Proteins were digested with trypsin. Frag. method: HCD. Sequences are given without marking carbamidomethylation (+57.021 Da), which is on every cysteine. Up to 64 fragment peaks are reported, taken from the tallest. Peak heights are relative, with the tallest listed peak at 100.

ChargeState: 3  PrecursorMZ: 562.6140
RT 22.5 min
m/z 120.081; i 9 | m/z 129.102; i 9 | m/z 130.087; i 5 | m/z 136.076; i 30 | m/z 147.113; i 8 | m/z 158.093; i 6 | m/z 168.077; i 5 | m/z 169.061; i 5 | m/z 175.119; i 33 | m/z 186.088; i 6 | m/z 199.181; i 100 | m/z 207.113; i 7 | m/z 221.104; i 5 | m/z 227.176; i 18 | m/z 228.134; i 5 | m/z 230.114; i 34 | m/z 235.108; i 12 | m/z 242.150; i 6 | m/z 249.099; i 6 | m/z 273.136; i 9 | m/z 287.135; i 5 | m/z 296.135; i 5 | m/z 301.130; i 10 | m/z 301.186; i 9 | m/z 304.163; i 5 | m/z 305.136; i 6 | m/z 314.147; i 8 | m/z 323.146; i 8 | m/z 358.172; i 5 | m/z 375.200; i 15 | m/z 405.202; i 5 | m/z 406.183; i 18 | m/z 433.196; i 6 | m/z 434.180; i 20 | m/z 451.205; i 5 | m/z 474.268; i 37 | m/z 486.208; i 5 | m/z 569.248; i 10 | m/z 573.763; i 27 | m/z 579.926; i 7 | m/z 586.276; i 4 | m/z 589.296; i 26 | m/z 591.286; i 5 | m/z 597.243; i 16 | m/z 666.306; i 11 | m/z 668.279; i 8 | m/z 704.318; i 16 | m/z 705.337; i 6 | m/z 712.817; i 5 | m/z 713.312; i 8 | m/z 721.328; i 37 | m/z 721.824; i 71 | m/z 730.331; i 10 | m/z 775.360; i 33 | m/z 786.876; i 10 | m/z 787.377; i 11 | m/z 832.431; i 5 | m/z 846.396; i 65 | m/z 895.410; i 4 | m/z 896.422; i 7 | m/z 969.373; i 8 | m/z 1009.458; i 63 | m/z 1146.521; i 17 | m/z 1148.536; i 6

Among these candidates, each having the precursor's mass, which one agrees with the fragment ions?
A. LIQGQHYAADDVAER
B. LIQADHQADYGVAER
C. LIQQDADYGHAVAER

LIQGQHYAADDVAER, candidate A. Count the b and y ions that match: 15 for A, 8 for B and 8 for C.

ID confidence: very strong, 99%
Fragment assignments:
mz,ion
175.119,y1
304.163,y2
375.200,y3
474.268,y4
589.296,y5
704.318,y6
775.360,y7
846.396,y8
1009.458,y9
1146.521,y10
573.763,y10^2+
666.306,y12^2+
730.331,y13^2+
786.876,y14^2+
227.176,b2
158.093,y1-NH3
287.135,y2-NH3
358.172,y3-NH3
721.328,y13-H2O^2+
721.824,y13-NH3^2+
199.181,a2
186.088,internal QG
207.113,internal YA-CO
235.108,internal YA
242.150,internal IQ
273.136,internal HY-CO
301.130,internal HY
314.147,internal QGQ
323.146,internal GQH
451.205,internal QGQH
486.208,internal GQHY
136.076,imm. Y
787.377,y14^2+ M+1